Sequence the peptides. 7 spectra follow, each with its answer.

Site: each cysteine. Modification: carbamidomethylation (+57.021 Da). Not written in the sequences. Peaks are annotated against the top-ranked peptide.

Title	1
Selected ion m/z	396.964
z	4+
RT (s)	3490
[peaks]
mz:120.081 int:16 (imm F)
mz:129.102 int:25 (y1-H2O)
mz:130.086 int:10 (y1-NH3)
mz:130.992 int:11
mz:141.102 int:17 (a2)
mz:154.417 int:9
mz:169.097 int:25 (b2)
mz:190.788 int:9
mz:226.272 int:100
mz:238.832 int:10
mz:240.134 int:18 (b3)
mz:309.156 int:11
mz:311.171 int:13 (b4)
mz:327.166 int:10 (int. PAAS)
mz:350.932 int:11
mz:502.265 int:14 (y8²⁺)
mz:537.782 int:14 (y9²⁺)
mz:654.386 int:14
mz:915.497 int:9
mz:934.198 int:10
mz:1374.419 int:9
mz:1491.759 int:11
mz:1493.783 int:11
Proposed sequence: APAASLADSFKEHLK
Chance of being right: 90%
Mods: none | Monoisotopic mass: 1583.8308 Da

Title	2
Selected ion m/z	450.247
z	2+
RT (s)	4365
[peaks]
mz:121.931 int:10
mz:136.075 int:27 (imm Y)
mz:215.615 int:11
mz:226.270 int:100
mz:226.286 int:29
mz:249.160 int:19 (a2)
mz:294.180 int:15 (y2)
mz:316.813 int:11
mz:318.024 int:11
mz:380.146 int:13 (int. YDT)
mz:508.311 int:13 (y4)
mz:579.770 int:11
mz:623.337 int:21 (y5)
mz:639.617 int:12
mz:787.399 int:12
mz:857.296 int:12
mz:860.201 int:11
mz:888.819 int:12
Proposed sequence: LYDTLFK
Chance of being right: 95%
Mods: none | Monoisotopic mass: 898.4800 Da

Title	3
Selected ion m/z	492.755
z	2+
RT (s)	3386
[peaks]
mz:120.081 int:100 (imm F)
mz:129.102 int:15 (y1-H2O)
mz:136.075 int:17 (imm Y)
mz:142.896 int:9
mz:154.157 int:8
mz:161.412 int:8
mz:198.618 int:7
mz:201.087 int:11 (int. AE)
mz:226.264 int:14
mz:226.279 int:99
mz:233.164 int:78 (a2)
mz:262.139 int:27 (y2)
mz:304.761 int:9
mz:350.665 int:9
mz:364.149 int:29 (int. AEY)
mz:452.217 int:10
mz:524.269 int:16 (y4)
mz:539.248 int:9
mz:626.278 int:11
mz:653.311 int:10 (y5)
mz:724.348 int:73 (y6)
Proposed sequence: FIAEYVDK
Chance of being right: 99%
Mods: none | Monoisotopic mass: 983.4964 Da

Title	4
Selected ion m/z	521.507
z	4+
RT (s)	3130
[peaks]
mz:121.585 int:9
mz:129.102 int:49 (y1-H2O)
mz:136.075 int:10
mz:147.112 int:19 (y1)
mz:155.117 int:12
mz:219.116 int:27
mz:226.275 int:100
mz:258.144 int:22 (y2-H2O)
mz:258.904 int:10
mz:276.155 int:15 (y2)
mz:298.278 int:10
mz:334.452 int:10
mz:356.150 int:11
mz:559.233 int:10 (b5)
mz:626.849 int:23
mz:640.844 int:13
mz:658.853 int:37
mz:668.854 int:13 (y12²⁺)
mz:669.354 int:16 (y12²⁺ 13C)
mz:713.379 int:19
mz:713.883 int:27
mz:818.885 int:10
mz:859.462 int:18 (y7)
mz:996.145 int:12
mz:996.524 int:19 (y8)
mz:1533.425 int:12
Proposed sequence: AKEDDTSGPSVHGNWIIEK
Chance of being right: 90%
Mods: none | Monoisotopic mass: 2082.0018 Da

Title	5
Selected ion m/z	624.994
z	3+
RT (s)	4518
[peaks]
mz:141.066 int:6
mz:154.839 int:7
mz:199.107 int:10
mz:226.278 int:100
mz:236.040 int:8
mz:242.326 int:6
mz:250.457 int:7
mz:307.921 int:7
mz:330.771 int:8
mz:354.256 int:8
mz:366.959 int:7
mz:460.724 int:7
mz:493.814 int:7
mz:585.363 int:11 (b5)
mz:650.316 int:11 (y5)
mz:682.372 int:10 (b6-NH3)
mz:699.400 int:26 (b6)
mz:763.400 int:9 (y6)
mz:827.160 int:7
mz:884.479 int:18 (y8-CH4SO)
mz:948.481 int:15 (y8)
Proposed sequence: KTLEINPENAIM[Oxidation]NELK
Chance of being right: 90%
Mods: oxidation on M12 | Monoisotopic mass: 1871.9663 Da

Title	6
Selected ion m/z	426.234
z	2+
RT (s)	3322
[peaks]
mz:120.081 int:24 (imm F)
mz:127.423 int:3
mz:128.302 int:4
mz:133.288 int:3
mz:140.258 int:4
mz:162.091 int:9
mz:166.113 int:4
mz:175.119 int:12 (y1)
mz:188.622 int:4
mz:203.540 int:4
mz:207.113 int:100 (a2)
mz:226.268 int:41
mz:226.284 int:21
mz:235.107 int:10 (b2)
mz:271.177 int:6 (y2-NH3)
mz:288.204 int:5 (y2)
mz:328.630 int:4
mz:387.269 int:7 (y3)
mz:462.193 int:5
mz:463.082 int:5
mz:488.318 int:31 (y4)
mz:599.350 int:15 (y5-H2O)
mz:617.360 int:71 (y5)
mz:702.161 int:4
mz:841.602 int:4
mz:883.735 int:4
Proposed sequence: SFETVLR
Chance of being right: 99%
Mods: none | Monoisotopic mass: 850.4549 Da

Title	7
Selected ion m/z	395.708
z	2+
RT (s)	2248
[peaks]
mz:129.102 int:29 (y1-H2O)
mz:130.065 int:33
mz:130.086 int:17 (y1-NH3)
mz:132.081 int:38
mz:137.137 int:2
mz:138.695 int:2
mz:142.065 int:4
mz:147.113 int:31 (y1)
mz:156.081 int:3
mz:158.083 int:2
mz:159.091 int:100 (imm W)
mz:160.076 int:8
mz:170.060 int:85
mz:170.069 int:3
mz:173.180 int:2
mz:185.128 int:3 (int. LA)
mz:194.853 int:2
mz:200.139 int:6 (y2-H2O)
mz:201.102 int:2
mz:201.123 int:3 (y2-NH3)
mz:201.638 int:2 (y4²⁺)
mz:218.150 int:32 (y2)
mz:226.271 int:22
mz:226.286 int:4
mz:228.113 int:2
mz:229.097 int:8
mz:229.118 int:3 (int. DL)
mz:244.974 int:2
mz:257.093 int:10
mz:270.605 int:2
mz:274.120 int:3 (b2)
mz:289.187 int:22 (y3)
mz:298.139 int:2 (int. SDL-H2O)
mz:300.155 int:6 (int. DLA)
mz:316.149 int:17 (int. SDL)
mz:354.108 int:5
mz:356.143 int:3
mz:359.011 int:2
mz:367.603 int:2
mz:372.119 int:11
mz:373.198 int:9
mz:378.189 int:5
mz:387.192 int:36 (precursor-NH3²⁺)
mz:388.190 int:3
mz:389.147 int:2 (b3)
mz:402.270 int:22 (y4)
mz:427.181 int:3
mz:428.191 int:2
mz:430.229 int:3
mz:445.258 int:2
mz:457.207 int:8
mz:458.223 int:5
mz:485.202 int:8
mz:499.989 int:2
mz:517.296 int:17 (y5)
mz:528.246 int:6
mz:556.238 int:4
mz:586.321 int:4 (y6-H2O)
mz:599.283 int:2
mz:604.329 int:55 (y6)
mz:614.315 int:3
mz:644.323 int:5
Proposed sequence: WSDLAAK
Chance of being right: 99%
Mods: none | Monoisotopic mass: 789.4021 Da

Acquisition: Species listed for the study: Synechocystis sp. PCC 6803 and Chlamydomonas reinhardtii. The sample: extract: co-immunoprecipitation eluate, in-gel trypsin digest. The digest was prepared with trypsin. Ion dissociation was performed by HCD.